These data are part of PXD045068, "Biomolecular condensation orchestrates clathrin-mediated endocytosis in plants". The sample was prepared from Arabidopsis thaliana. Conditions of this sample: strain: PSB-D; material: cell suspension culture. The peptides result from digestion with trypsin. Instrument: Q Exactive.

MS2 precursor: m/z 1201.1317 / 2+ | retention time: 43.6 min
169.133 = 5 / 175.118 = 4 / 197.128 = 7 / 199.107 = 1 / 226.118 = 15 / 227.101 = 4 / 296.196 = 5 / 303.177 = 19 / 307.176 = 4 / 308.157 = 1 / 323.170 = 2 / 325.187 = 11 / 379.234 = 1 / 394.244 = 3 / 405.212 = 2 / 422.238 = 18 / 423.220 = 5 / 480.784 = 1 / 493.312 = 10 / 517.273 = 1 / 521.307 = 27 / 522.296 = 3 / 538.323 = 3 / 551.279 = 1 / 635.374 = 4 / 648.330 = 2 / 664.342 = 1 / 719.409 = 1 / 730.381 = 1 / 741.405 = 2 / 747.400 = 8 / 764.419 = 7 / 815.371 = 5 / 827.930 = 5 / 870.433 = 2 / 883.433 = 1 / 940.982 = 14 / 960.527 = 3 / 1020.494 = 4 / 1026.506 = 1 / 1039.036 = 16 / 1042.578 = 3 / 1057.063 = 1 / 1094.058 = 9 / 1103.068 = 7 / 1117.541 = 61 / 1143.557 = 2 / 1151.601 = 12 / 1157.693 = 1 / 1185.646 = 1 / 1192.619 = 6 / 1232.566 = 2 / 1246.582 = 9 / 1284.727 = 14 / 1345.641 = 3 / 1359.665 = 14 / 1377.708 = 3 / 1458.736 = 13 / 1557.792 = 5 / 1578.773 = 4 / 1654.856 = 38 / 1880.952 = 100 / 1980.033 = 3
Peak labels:
- 1880.952: y16
- 1117.541: y9
- 1654.856: y14
- 521.307: b5
- 303.177: y2
- 422.238: b4
- 1039.036: y18^2
- 226.118: internal PQ
- 940.982: y16^2
- 1284.727: b12
- 1359.665: y11
- 1458.736: y12
- 1151.601: y20^2
- 325.187: b3
- 493.312: a5
- 1246.582: y10
- 1094.058: y19-H2O^2
- 747.400: b7
- 197.128: b2
- 1103.068: y19^2
- 1192.619: precursor-NH3^2
- 169.133: a2
- 1557.792: y13
- 827.930: y14^2
- 423.220: internal PVPE
- 296.196: internal PVV
- 227.101: internal PE
- 1020.494: y8
- 307.176: b3-H2O
- 635.374: internal PEPVVL
- 175.118: y1
- 538.323: internal PVVLE
- 1980.033: y17
- 1042.578: b10
- 394.244: a4
- 323.170: internal PQP
- 648.330: internal PQPVPE
- 405.212: b4-NH3
- 199.107: internal PE-CO
- 664.342: y5
- 308.157: b3-NH3
- 719.409: a7
- 517.273: y4
- 730.381: b7-NH3
Proposed sequence: VPQPVPEPVVLEPPQMFVDQR
Conf.: 0.99
Alternative assignments: nothing close
Mass error: -1.0 ppm | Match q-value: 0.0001